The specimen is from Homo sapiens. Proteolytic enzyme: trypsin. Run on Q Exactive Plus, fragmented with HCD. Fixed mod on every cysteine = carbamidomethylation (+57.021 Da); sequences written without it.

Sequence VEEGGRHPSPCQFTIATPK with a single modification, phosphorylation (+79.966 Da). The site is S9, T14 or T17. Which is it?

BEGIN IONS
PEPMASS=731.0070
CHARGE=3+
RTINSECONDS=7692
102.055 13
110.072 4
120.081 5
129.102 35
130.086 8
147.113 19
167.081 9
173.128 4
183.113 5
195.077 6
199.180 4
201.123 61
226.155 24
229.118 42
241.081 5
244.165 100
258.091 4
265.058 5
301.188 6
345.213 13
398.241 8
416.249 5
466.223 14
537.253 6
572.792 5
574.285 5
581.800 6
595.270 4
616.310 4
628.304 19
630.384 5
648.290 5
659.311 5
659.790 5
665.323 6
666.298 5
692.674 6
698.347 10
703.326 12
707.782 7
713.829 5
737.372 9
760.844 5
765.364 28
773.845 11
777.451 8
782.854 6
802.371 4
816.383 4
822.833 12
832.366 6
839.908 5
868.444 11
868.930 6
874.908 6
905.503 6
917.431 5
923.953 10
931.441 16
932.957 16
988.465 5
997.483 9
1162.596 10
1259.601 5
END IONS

The site is S9, that is, VEEGGRHPS(+79.97)PCQFTIATPK. The evidence from b12++ at 707.782, y7 at 777.451 and y10 at 1162.596 fits S9 and not T14. The evidence from y3 at 345.213, y7 at 777.451 and y10 at 1162.596 fits S9 and not T17.

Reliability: confident
Identified fragments: 102.055 -> imm(E) | 110.072 -> imm(H) | 120.081 -> imm(F) | 129.102 -> y1-H2O | 130.086 -> y1-NH3 | 147.113 -> y1 | 201.123 -> a2 | 226.155 -> y2-H2O | 229.118 -> b2 | 244.165 -> y2 | 258.091 -> internal-PC | 265.058 -> internal-PS(+79.97) | 345.213 -> y3 | 398.241 -> y4-H2O | 416.249 -> y4 | 466.223 -> b9-H3PO4++ | 572.792 -> y10-H2O++ | 581.800 -> y10++ | 616.310 -> y11-H3PO4++ | 628.304 -> b6 | 630.384 -> y6 | 698.347 -> p-H3PO4+++ | 707.782 -> b12++ | 713.829 -> y12++ | 737.372 -> a7 | 765.364 -> b7 | 773.845 -> y13-NH3++ | 777.451 -> y7 | 782.854 -> b14-H3PO4++ | 822.833 -> b14-H2O++ | 868.444 -> y16-H3PO4++ | 874.908 -> b16-H3PO4++ | 905.503 -> y8 | 917.431 -> y16++ | 931.441 -> b9-H3PO4 | 932.957 -> y17-H3PO4++ | 997.483 -> y18-H3PO4++ | 1162.596 -> y10